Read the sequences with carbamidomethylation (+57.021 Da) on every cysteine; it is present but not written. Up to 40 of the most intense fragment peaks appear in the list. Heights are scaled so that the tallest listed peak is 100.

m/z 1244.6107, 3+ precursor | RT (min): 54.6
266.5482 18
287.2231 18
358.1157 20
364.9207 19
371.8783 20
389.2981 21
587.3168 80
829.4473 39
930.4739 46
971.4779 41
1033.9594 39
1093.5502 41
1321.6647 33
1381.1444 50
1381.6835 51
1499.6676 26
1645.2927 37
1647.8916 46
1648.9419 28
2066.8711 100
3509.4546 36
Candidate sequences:
* TVLEDYIHPTVGLKVPDEECDLDYTLEPVTDR (0.90)
Mods: only the fixed ones | Precursor mass error: +4.8 ppm | Matched intensity: 68% | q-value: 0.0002 | From protein: 3-oxoacyl-[acyl-carrier-protein] synthase 2 (fabF, B0MI42) | Location: 357-388 | Organism: Anaerostipes caccae
Ions assigned: 587.3168 (y5) | 829.4473 (y7) | 930.4739 (y8) | 1093.5502 (y9) | 1321.6647 (y11) | 2066.8711 (y17) | 1033.9594 (y17^2) | 1381.1444 (y24^2) | 1645.2927 (y28^2) | 971.4779 (b8) | 1647.8916 (b15-H2O)

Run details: Species in the dataset: Anaerostipes caccae and Pseudoramibacter alactolyticus. Experimental condition: material: cells; time: mid-exponential phase. Protease: trypsin. MS instrument: Q Exactive | fragmentation: HCD.